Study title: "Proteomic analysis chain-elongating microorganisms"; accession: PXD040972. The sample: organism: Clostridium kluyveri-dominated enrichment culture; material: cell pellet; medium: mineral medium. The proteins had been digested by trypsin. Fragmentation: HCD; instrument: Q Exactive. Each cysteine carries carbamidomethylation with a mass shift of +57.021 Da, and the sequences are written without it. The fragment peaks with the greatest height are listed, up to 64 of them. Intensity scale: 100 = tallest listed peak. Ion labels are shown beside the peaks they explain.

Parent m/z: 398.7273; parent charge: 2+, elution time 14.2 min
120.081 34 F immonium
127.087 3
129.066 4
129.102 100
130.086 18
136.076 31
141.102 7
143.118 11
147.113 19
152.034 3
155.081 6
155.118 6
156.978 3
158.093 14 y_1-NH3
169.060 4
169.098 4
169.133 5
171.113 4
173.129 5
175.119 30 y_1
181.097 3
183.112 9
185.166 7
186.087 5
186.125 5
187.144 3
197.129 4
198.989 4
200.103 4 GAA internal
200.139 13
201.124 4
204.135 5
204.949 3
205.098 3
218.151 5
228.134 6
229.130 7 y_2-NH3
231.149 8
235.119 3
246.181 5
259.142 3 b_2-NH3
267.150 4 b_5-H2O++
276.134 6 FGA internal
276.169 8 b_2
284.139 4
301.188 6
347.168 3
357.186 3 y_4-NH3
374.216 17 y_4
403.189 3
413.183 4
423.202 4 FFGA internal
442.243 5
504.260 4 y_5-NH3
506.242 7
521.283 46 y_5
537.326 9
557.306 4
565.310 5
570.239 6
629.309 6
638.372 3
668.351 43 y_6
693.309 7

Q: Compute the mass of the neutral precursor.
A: The neutral mass is 795.440 Da, from (m/z − 1.00728) × 2.

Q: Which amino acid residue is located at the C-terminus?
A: That is arginine (R).

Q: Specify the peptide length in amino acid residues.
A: A total of 7 residues.

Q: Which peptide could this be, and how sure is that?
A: KFFGAAR
Match confidence: fairly high
Alternative assignments: none close

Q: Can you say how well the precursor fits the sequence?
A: Using the theoretical m/z of 398.7269, one obtains an error of +1.1 ppm.

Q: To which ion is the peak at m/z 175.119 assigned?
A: The peak at m/z 175.119 is assigned to y_1, which represents the last residue (R), charge 1+.

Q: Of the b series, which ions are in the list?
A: b2.

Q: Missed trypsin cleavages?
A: 1, located after K1.